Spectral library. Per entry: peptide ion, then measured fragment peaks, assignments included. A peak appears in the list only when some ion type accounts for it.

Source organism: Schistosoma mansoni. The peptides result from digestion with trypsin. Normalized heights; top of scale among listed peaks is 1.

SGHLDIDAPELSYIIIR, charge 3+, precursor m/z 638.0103
136.075   0.23 [imm. Y]
158.092   0.06 [y1-NH3]
175.119   0.30 [y1]
199.108   0.17 [internal PE-CO]
201.124   0.04 [internal LS]
223.108   0.03 [internal SY-CO]
227.103   0.26 [internal PE]
251.103   0.04 [internal SY]
271.177   0.08 [y2-NH3]
282.120   0.18 [b3]
288.203   0.09 [y2]
364.186   0.07 [internal LSY]
395.205   0.08 [b4]
401.287   0.21 [y3]
492.221   0.07 [b5-H2O]
510.230   0.15 [b5]
514.371   0.39 [y4]
605.300   0.03 [b6-H2O]
623.315   0.14 [b6]
677.435   0.43 [y5]
720.330   0.04 [b7-H2O]
738.342   0.27 [b7]
756.368   0.03 [b14^2+]
764.466   1.00 [y6]
781.387   0.04 [a8]
791.368   0.10 [b8-H2O]
809.380   0.71 [b8]
877.552   0.53 [y7]
988.578   0.09 [y8-H2O]
1006.597   0.26 [y8]
1035.478   0.25 [b10]
1103.645   0.17 [y9]
1217.584   0.03 [b12-H2O]
Match probability: 0.99

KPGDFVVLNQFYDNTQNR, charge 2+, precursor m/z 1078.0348
175.119   0.50 [y1]
226.155   0.15 [b2]
270.108   0.49 [internal PGD]
398.205   0.11 [b4]
417.177   0.31 [internal PGDF]
516.243   0.32 [internal PGDFV]
626.333   0.08 [b6-H2O]
632.311   1.00 [y5]
644.332   0.10 [b6]
743.398   0.12 [b7]
747.331   0.18 [y6]
1069.521   0.12 [p-NH3^2+]
1185.528   0.12 [y9]
1299.569   0.38 [y10]
1391.685   0.13 [b12-NH3]
1412.656   0.77 [y11]
1511.716   0.25 [y12]
Match probability: 0.99